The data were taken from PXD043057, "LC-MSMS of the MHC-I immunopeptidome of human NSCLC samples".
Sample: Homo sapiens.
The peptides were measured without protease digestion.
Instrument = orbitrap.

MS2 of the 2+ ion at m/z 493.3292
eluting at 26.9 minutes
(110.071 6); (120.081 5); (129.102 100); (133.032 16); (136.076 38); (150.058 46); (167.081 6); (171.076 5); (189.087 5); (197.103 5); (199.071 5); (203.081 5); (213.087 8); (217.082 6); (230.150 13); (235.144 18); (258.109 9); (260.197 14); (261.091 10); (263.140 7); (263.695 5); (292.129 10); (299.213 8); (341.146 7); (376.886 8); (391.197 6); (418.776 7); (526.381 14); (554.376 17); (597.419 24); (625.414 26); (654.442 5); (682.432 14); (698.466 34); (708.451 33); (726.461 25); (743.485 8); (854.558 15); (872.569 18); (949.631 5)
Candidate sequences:
1. GRKLVATKL - high, 99%
Mods: none
Elemental formula: C44H84N14O11
Monoisotopic mass: 984.6444 Da
Intensity explained: 35%
Protein match: DNA polymerase alpha subunit B (POLA2, Q14181)
Location: 311-319
Precursor neutral mass: 984.644 Da
Order not fixed by the main ion series: G1-V5
Annotation:
(110.071 6) "?"; (120.081 5) "?"; (129.102 100) "?"; (133.032 16) "?"; (136.076 38) "?"; (150.058 46) "?"; (167.081 6) "?"; (171.076 5) "?"; (189.087 5) "?"; (197.103 5) "b2-NH3"; (199.071 5) "?"; (203.081 5) "?"; (213.087 8) "?"; (217.082 6) "?"; (230.150 13) "?"; (235.144 18) "?"; (258.109 9) "?"; (260.197 14) "y2"; (261.091 10) "?"; (263.140 7) "?"; (263.695 5) "?"; (292.129 10) "?"; (299.213 8) "?"; (341.146 7) "?"; (376.886 8) "?"; (391.197 6) "?"; (418.776 7) "b8-H2O++"; (526.381 14) "a5"; (554.376 17) "b5"; (597.419 24) "a6"; (625.414 26) "b6"; (654.442 5) "?"; (682.432 14) "?"; (698.466 34) "a7"; (708.451 33) "b7-H2O"; (726.461 25) "b7"; (743.485 8) "?"; (854.558 15) "b8"; (872.569 18) "?"; (949.631 5) "?"